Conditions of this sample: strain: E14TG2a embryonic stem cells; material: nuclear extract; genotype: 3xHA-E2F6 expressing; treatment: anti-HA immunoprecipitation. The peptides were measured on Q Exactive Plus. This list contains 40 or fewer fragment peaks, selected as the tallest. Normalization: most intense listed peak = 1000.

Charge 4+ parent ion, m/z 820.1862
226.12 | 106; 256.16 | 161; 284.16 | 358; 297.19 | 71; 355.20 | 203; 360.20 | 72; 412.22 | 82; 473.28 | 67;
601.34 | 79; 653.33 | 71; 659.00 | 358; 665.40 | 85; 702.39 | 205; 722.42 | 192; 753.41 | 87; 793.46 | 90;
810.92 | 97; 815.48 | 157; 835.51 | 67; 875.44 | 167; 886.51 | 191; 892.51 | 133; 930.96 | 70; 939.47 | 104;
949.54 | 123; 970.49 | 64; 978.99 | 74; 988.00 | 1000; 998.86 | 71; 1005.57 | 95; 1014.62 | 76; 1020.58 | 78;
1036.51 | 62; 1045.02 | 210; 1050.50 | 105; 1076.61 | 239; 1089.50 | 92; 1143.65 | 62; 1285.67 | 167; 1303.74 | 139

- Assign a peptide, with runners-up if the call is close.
  [+42.0106]-AGLAGPAKPSLALNPQEDSQFEKALTQIQGR
Confidence: near certain, 99%

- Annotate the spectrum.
  PQ internal at 226.12, a3 at 256.16, b3 at 284.16, PAK internal at 297.19, b4 at 355.20, y3 at 360.20, b5 at 412.22, y4 at 473.28, y5 at 601.34, y17+++ at 659.00, y6 at 702.39, y13++ at 753.41, y14++ at 810.92, y7 at 815.48, y15++ at 875.44, y8 at 886.51, y16-NH3++ at 930.96, y16++ at 939.47, y17-H2O++ at 978.99, y17++ at 988.00, y28+++ at 998.86, b11 at 1005.57, y9 at 1014.62, y18-NH3++ at 1036.51, y18++ at 1045.02, b12 at 1076.61, y10 at 1143.65, y23++ at 1285.67, b14 at 1303.74